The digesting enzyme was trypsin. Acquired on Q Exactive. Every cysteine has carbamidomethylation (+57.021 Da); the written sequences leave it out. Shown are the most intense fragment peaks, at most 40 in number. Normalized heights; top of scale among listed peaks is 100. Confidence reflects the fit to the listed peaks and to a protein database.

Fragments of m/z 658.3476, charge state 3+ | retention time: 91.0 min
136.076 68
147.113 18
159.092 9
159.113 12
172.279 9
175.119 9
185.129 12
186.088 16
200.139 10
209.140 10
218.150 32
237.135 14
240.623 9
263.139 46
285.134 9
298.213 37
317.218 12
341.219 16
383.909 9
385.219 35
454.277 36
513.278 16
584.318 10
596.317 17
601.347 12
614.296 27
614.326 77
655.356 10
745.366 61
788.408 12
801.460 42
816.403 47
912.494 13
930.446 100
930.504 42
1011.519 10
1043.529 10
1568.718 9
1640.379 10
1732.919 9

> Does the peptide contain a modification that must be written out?
Negative.

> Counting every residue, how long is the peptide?
The peptide is 17 residues long.

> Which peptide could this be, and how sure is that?
RLDQTMANIESLFHVAK
Reliability: 0.99
Other possibilities: none

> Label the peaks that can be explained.
147.11 is y1, 159.11 is y3²⁺, 186.09 is int AN, 200.14 is y2-H2O, 209.14 is int HV-CO, 218.15 is y2, 237.14 is int HV, 285.13 is int FH, 317.22 is y3, 385.22 is b3, 454.28 is y4, 513.28 is b4, 584.32 is y5-NH3, 596.32 is b5-H2O, 601.35 is y5, 614.33 is b5, 745.37 is b6, 788.41 is a7, 801.46 is y7, 816.40 is b7, 912.49 is y8-H2O, 930.45 is b8, 930.50 is y8, 1043.53 is b9